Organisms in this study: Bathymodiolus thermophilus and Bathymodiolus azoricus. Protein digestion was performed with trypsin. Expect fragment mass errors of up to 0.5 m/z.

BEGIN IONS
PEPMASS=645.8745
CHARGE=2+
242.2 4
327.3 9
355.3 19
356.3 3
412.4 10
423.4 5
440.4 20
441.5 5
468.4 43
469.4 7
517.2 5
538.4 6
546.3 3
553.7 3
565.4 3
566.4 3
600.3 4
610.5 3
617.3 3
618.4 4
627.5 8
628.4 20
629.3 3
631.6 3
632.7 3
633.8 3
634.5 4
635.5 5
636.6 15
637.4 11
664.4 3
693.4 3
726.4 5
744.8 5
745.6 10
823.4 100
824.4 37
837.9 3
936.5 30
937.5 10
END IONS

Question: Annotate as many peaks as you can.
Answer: 242.2 is b3, 327.3 is a4, 355.3 is b4, 356.3 is b4 13C, 412.4 is y7^2, 440.4 is a5, 468.4 is b5, 469.4 is b5 13C, 565.4 is b6, 610.5 is y11^2, 629.3 is y5, 634.5 is a7, 726.4 is y6, 823.4 is y7, 824.4 is y7 13C, 936.5 is y8, 937.5 is y8 13C

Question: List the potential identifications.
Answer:
1. ALGILPPDIEPR | 99%

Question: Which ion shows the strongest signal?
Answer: The peak at m/z 823.4 belongs to y7, i.e. the last 7 residues (PPDIEPR), charge 1+.